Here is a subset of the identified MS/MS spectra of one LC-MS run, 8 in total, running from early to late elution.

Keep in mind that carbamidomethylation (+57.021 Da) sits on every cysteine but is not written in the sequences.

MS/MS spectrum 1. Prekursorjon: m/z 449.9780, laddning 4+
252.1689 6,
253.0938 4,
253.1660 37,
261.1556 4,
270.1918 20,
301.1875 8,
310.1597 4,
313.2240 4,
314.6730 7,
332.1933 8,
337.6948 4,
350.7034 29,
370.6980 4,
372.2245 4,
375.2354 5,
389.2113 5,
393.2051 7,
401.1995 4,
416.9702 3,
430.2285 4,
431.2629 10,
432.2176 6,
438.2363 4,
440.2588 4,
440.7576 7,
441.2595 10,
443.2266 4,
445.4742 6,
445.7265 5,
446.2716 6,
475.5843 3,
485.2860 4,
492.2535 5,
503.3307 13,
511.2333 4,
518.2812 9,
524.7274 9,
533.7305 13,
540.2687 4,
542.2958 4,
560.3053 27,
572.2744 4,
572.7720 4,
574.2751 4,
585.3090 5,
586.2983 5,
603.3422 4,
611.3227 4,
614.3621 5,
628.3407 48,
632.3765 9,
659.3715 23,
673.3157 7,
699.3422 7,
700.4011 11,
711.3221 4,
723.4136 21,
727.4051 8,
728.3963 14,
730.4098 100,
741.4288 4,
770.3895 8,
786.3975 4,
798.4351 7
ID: DEHNRPETSVESLRK
Probability: 90%
Alternative assignments: none
PTMs: none
Theoretical neutral mass: 1795.8813 Da
Measured neutral mass: 1795.883 Da
Order not shown by the fragments: D1-E2, H3-S9, S12-K15
Fragment assignments:
m/z 252.17: y4²⁺
m/z 445.47: precursor-H2O⁴⁺
m/z 445.73: precursor-NH3⁴⁺
m/z 503.33: y4
m/z 518.28: y13³⁺
m/z 524.73: b9-H2O²⁺
m/z 533.73: b9²⁺
m/z 614.36: y5-H2O
m/z 632.38: y5
Probably co-isolated: AVAVEVAGGK (2+), giving y3 261.16, y4 332.19, y5 431.26, y6 560.31, y7 659.37, y8 730.41

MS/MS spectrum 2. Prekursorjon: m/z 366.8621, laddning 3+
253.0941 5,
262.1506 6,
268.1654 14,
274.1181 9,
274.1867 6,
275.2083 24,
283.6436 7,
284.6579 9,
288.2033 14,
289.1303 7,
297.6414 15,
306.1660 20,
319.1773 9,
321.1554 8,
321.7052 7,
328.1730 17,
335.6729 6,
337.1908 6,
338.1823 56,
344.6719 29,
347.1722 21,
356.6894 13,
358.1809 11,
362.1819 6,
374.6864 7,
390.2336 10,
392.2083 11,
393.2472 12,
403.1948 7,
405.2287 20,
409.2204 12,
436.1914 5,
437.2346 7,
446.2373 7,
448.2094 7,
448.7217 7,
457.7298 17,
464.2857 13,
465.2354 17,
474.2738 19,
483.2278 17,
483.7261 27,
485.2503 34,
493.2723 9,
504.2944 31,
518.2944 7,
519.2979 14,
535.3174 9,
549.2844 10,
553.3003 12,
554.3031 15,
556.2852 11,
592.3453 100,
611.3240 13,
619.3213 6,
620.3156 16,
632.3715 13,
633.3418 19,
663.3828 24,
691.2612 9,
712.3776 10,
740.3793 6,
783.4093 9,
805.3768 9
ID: ALMATHGELR
Probability: 90%
Alternative assignments: none
PTMs: none
Theoretical neutral mass: 1097.5652 Da
Measured neutral mass: 1097.564 Da
Order not shown by the fragments: A1-L2, H6-E8, L9-R10
Fragment assignments:
m/z 288.20: y2
m/z 306.17: y5²⁺
m/z 356.69: y6²⁺
m/z 392.21: y7²⁺
m/z 448.72: y8-H2O²⁺
m/z 457.73: y8²⁺
m/z 611.32: y5
m/z 712.38: y6
m/z 783.41: y7
Probably co-isolated: RGNHEVMVR (3+), giving y2 274.19, b3 328.17, y3 405.23, y4 504.29, y5 633.34

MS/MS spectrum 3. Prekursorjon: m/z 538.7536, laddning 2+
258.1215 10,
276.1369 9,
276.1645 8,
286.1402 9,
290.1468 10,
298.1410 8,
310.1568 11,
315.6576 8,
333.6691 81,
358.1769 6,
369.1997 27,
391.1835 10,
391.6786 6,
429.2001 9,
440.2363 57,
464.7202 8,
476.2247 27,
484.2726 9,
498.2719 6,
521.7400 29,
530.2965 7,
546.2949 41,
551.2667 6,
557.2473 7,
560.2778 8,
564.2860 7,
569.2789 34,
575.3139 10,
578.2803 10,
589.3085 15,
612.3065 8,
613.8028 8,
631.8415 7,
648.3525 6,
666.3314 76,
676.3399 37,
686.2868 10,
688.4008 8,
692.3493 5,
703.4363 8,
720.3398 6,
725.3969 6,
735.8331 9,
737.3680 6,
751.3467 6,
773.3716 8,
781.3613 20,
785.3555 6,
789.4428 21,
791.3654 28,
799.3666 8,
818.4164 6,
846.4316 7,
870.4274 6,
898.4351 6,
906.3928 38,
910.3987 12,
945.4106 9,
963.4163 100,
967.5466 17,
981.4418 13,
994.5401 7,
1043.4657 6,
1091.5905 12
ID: LGDDSLWDR
Probability: 99%
Alternative assignments: none
PTMs: none
Theoretical neutral mass: 1075.4934 Da
Measured neutral mass: 1075.493 Da
Order not shown by the fragments: D8-R9
Fragment assignments:
m/z 286.14: b3
m/z 290.15: y2
m/z 476.22: y3
m/z 589.31: y4
m/z 676.34: y5
m/z 791.37: y6
m/z 906.39: y7
m/z 945.41: y8-H2O
m/z 963.42: y8
Probably co-isolated: QFVESFHANIAEDPEAHGR (4+), giving y3 369.20, y4 440.24, y5 569.28, y6 666.33, y7 781.36, y8 910.40, y9 981.44

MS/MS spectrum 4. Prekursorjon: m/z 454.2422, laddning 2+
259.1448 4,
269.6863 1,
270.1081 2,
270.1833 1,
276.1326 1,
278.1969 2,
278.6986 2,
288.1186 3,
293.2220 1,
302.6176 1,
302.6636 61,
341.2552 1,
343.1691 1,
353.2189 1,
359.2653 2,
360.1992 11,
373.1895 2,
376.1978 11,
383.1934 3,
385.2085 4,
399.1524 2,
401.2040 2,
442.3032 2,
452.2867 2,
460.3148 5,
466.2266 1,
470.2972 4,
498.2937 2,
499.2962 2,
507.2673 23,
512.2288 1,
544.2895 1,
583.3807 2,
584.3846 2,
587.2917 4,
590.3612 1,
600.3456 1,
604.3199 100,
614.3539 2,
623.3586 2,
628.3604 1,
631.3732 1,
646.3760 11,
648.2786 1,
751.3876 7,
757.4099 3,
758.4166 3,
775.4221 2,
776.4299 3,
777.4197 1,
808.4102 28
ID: VGFPFQGR
Probability: 99%
Alternative assignments: none
PTMs: none
Theoretical neutral mass: 906.4712 Da
Measured neutral mass: 906.470 Da
Order not shown by the fragments: Q6-R8
Fragment assignments:
m/z 276.13: internal FQ
m/z 302.66: y5²⁺
m/z 343.17: y3-NH3
m/z 360.20: y3
m/z 373.19: internal PFQ
m/z 376.20: y6²⁺
m/z 507.27: y4
m/z 587.29: y5-NH3
m/z 604.32: y5
m/z 751.39: y6
m/z 808.41: y7
Probably co-isolated: LKVELEGETIVK (3+), giving b3 341.26, y3 359.27, y4 460.31, b4 470.30, b5 583.38, y6 646.38, y7 775.42

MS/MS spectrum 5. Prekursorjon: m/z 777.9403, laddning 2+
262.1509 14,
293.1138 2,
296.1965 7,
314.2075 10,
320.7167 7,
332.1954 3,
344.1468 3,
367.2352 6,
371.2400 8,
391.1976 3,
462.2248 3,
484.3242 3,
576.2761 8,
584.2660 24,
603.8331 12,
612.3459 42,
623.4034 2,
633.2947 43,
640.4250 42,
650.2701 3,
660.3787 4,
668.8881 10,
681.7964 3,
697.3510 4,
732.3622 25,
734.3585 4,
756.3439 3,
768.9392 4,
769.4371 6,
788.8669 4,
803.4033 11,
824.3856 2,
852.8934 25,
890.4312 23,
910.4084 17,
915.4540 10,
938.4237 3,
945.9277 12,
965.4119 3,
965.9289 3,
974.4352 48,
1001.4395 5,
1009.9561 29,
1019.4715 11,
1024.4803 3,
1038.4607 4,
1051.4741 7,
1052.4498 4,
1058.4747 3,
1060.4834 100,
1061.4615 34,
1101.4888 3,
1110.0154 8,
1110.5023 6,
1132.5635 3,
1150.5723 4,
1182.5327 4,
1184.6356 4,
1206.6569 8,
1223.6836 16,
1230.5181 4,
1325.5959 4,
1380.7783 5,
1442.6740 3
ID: AFLPGSQVDIRPVR
Probability: 90%
Alternative assignments: none
PTMs: none
Theoretical neutral mass: 1553.8678 Da
Measured neutral mass: 1553.866 Da
Order not shown by the fragments: A1-F2, P4-D9, I10-R11, P12-R14
Fragment assignments:
m/z 332.20: b3
m/z 371.24: y3
m/z 584.27: internal PGSQVD
m/z 603.83: y11-NH3²⁺
m/z 612.35: y11²⁺
m/z 623.40: y5-NH3
m/z 640.43: y5
m/z 660.38: y12-NH3²⁺
m/z 668.89: y12²⁺
m/z 768.94: precursor-H2O²⁺
m/z 769.44: precursor-H2O²⁺ isotope
m/z 915.45: b9
m/z 1184.64: b11
m/z 1206.66: y11-NH3
m/z 1223.68: y11

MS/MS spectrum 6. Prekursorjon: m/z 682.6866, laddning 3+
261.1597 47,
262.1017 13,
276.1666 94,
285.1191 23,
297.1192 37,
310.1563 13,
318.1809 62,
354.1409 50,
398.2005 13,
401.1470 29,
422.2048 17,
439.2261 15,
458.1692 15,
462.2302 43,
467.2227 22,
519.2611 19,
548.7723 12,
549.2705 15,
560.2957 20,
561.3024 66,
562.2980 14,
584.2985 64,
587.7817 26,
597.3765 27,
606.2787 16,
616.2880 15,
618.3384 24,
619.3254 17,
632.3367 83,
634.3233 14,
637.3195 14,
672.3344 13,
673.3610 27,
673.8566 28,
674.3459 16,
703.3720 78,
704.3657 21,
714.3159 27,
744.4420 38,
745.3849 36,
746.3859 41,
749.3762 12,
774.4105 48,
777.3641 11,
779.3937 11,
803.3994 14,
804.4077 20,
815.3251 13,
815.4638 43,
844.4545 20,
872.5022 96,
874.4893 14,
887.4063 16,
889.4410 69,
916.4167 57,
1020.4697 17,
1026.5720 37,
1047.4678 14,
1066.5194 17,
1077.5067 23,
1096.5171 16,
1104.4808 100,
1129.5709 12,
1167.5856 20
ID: VREVLFAGPGMDAAAVADTR
Probability: 99%
Alternative assignments: none
PTMs: none
Theoretical neutral mass: 2045.0364 Da
Measured neutral mass: 2045.038 Da
Order not shown by the fragments: V1-L5, A17-D18, T19-R20
Fragment assignments:
m/z 261.16: internal LF
m/z 276.17: y2
m/z 401.15: internal PGMD
m/z 462.23: y4
m/z 561.30: y5
m/z 587.78: y12²⁺
m/z 597.38: b5
m/z 616.29: y13²⁺
m/z 632.34: y6
m/z 672.33: b13²⁺
m/z 703.37: y7
m/z 744.44: b6
m/z 774.41: y8
m/z 815.46: b7
m/z 872.50: b8
m/z 889.44: y9
m/z 1020.47: y10
m/z 1026.57: b10
m/z 1077.51: y11

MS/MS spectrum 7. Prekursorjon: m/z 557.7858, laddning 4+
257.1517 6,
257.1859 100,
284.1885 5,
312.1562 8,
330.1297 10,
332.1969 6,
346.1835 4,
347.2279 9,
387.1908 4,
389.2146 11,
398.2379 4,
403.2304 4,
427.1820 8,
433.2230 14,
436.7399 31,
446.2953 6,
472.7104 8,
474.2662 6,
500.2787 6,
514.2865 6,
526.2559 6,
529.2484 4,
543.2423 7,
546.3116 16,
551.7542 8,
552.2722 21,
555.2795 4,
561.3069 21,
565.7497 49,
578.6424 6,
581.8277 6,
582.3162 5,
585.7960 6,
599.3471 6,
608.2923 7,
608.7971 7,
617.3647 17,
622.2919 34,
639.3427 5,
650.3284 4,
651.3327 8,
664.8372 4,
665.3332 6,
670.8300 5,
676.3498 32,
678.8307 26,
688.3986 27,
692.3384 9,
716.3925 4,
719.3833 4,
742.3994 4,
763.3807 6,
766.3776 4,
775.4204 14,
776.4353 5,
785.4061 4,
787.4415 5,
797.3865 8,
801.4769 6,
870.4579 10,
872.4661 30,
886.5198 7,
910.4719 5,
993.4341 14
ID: WPWSNNAHHIIPVDDVLSK
Probability: 90%
Alternative assignments: none
PTMs: none
Theoretical neutral mass: 2227.1174 Da
Measured neutral mass: 2227.114 Da
Order not shown by the fragments: W1-H8, L17-K19
Fragment assignments:
m/z 312.16: internal PVD
m/z 330.13: internal VDD
m/z 347.23: y3
m/z 427.18: internal PVDD
m/z 436.74: y8²⁺
m/z 446.30: y4
m/z 565.75: b9²⁺
m/z 622.29: b10²⁺
m/z 676.35: y6
m/z 678.83: b11²⁺
m/z 775.42: y7
m/z 872.47: y8
m/z 993.43: b8

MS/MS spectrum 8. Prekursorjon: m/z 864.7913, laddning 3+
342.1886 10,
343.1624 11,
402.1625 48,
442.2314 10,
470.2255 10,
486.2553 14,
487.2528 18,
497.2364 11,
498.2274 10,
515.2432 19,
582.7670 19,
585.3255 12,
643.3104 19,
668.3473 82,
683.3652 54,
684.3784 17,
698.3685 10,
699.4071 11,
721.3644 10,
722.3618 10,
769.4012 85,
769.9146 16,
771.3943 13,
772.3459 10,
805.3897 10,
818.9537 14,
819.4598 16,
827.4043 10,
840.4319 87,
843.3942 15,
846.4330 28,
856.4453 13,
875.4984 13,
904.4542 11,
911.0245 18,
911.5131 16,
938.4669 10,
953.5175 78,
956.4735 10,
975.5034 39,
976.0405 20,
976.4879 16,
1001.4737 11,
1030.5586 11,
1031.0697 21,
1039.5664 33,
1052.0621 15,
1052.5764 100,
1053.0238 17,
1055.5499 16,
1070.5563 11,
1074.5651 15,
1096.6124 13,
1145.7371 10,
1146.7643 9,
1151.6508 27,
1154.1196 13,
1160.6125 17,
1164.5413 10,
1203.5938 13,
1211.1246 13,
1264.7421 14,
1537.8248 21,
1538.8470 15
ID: ATNDLQEALVGSELVVLATPSHATR
Probability: 99%
Alternative assignments: none
PTMs: none
Theoretical neutral mass: 2591.3555 Da
Measured neutral mass: 2591.352 Da
Order not shown by the fragments: A1-D4, G11-E13, P20-R25
Fragment assignments:
m/z 343.16: internal NDL
m/z 402.16: b4
m/z 442.23: internal LQEA
m/z 487.25: a5
m/z 497.24: b5-H2O
m/z 498.23: b5-NH3
m/z 515.24: b5
m/z 643.31: b6
m/z 668.35: y6
m/z 769.40: y7
m/z 772.35: b7
m/z 818.95: y16²⁺
m/z 819.46: y16²⁺ isotope
m/z 840.43: y8
m/z 843.39: b8
m/z 875.50: y17²⁺
m/z 911.02: y18²⁺
m/z 938.47: b9-H2O
m/z 953.52: y9
m/z 956.47: b9
m/z 1030.56: y20-H2O²⁺
m/z 1031.07: y20-NH3²⁺
m/z 1039.57: y20²⁺
m/z 1052.58: y10
m/z 1055.55: b10
m/z 1151.65: y11
m/z 1264.74: y12
m/z 1537.82: y15

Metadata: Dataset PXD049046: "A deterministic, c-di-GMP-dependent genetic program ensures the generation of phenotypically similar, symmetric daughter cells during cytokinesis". The biological material was derived from Myxococcus xanthus. Experimental condition: material: cells; treatment: biotin 100 µM and cephalexin 35 µg/ml; time: 4 h; medium: 1% CTT liquid medium; extract: streptavidin enrichment of biotinylated proteins, on-bead tryptic digest. Proteins were cut into peptides with trypsin. Spectra from Orbitrap Exploris 480, fragmentation method HCD.